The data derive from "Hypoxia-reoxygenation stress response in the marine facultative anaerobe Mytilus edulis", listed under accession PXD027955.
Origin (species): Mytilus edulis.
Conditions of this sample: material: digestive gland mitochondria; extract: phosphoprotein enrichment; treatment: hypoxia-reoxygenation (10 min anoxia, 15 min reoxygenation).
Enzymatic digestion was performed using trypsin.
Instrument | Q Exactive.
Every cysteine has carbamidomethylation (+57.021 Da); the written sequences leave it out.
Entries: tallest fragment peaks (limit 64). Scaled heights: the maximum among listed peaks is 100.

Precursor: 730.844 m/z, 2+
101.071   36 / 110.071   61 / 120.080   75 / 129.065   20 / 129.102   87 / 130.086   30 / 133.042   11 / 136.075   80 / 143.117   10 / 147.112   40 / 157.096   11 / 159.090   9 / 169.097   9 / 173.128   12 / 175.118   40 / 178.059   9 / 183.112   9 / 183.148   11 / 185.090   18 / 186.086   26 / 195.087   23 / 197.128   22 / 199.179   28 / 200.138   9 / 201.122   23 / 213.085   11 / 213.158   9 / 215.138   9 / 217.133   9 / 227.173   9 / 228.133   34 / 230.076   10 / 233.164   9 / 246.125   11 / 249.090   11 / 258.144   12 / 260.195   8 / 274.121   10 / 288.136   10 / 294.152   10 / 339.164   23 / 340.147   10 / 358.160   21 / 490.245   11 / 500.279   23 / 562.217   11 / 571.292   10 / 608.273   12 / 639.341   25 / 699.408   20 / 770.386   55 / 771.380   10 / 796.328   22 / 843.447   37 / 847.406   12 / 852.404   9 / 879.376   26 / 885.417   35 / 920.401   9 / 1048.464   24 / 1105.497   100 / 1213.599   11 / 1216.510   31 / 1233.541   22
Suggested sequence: AGVQGYDMSTYIR
Estimated confidence: confident
Backbone bonds with an ion: 8 of 12; Protein: PICALM (MEDL_50572, A0A8S3U662); Location: 113-125
Fragment matches:
101.071   36 [a2] / 110.071   61 [unassigned] / 120.080   75 [unassigned] / 129.065   20 [b2] / 129.102   87 [unassigned] / 130.086   30 [unassigned] / 133.042   11 [unassigned] / 136.075   80 [imm. Y] / 143.117   10 [unassigned] / 147.112   40 [unassigned] / 157.096   11 [unassigned] / 159.090   9 [unassigned] / 169.097   9 [unassigned] / 173.128   12 [unassigned] / 175.118   40 [y1] / 178.059   9 [unassigned] / 183.112   9 [unassigned] / 183.148   11 [unassigned] / 185.090   18 [unassigned] / 186.086   26 [unassigned] / 195.087   23 [unassigned] / 197.128   22 [unassigned] / 199.179   28 [unassigned] / 200.138   9 [a3] / 201.122   23 [unassigned] / 213.085   11 [unassigned] / 213.158   9 [unassigned] / 215.138   9 [unassigned] / 217.133   9 [unassigned] / 227.173   9 [unassigned] / 228.133   34 [b3] / 230.076   10 [unassigned] / 233.164   9 [unassigned] / 246.125   11 [unassigned] / 249.090   11 [unassigned] / 258.144   12 [unassigned] / 260.195   8 [unassigned] / 274.121   10 [unassigned] / 288.136   10 [unassigned] / 294.152   10 [unassigned] / 339.164   23 [b4-NH3] / 340.147   10 [unassigned] / 358.160   21 [unassigned] / 490.245   11 [unassigned] / 500.279   23 [unassigned] / 562.217   11 [unassigned] / 571.292   10 [unassigned] / 608.273   12 [y10-H2O^2+] / 639.341   25 [y5] / 699.408   20 [unassigned] / 770.386   55 [y6] / 771.380   10 [unassigned] / 796.328   22 [unassigned] / 843.447   37 [unassigned] / 847.406   12 [unassigned] / 852.404   9 [unassigned] / 879.376   26 [unassigned] / 885.417   35 [y7] / 920.401   9 [unassigned] / 1048.464   24 [y8] / 1105.497   100 [y9] / 1213.599   11 [unassigned] / 1216.510   31 [y10-NH3] / 1233.541   22 [y10]